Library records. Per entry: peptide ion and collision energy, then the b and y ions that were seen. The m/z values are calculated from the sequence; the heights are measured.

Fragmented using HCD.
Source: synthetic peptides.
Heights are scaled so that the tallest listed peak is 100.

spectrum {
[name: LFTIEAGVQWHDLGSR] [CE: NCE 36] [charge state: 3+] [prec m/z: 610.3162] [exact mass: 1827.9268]
175.119,28 <y1>
261.160,61 <b2>
319.172,25 <y3>
342.675,18 <y6^2>
362.207,20 <b3>
432.257,80 <y4>
435.714,7 <y7^2>
547.283,61 <y5>
577.789,29 <y10^2>
613.307,52 <y11^2>
677.829,24 <y12^2>
684.342,100 <y6>
734.371,13 <y13^2>
870.422,96 <y7>
998.480,66 <y8>
1097.549,7 <y9>
1154.570,45 <y10>
1225.607,39 <y11>
1354.650,25 <y12>
}

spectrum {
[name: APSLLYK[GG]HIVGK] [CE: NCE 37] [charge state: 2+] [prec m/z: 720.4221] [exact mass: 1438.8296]
147.113,36 <y1>
169.097,51 <b2>
204.134,100 <y2>
256.129,67 <b3>
303.203,49 <y3>
369.213,23 <b4>
416.287,27 <y4>
482.297,15 <b5>
512.782,11 <b8^2>
553.346,63 <y5>
795.484,43 <y6>
958.547,58 <y7>
1024.557,24 <b8>
1071.631,55 <y8>
1137.641,11 <b9>
1184.715,18 <y9>
1271.747,22 <y10>
}

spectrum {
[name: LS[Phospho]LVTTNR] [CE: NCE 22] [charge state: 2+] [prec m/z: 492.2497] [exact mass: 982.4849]
175.119,3 <y1>
281.090,17 <b2>
289.162,4 <y2>
295.666,3 <y5^2>
352.208,2 <y6^2>
390.210,17 <y3>
394.174,5 <b3>
491.257,100 <y4>
493.242,10 <b4>
590.326,51 <y5>
594.290,1 <b5>
703.410,28 <y6>
870.408,13 <y7>
}

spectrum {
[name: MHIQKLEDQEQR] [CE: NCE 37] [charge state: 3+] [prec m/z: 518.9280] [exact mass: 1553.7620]
175.119,19 <y1>
269.107,100 <b2>
303.178,40 <y2>
376.218,2 <b6^2>
382.191,25 <b3>
432.220,18 <y3>
510.249,11 <b4>
523.267,12 <y8^2>
560.279,53 <y4>
562.282,1 <b9^2>
587.297,4 <y9^2>
626.803,2 <b10^2>
638.344,4 <b5>
643.839,6 <y10^2>
675.306,46 <y5>
712.368,6 <y11^2>
751.428,1 <b6>
804.348,58 <y6>
917.432,43 <y7>
1045.527,26 <y8>
1173.586,8 <y9>
1286.670,2 <y10>
}

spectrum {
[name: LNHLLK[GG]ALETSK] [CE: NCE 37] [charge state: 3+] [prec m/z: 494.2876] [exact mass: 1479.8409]
147.113,34 <y1>
228.134,9 <b2>
234.145,52 <y2>
335.193,59 <y3>
365.193,100 <b3>
464.235,51 <y4>
478.277,64 <b4>
577.319,55 <y5>
591.361,42 <b5>
627.364,7 <y10^2>
648.356,83 <y6>
890.494,14 <y7>
1003.578,8 <y8>
}

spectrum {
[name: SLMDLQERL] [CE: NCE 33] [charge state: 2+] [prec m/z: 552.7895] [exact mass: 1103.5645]
132.102,1 <y1>
201.123,39 <b2>
288.203,7 <y2>
329.698,2 <y5^2>
332.164,2 <b3>
417.246,11 <y3>
447.191,4 <b4>
452.731,3 <y7^2>
545.304,30 <y4>
658.388,45 <y5>
773.415,72 <y6>
904.456,100 <y7>
}

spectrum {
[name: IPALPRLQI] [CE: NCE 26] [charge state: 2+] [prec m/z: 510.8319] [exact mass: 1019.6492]
132.102,2 <y1>
211.144,6 <b2>
282.181,14 <b3>
395.265,4 <b4>
445.285,2 <b8^2>
454.290,100 <y8^2>
626.398,30 <y5>
739.482,9 <y6>
810.520,24 <y7>
889.562,2 <b8>
907.572,11 <y8>
}

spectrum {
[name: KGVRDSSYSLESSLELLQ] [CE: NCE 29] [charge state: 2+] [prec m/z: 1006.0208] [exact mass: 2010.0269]
147.076,50 <y1>
260.160,21 <y2>
556.320,7 <b5>
611.807,5 <b11^2>
698.839,10 <b13^2>
755.381,14 <b14^2>
819.902,100 <b15^2>
876.444,90 <b16^2>
932.986,45 <b17^2>
1093.564,7 <b10>
1222.606,12 <b11>
1368.689,7 <y12>
}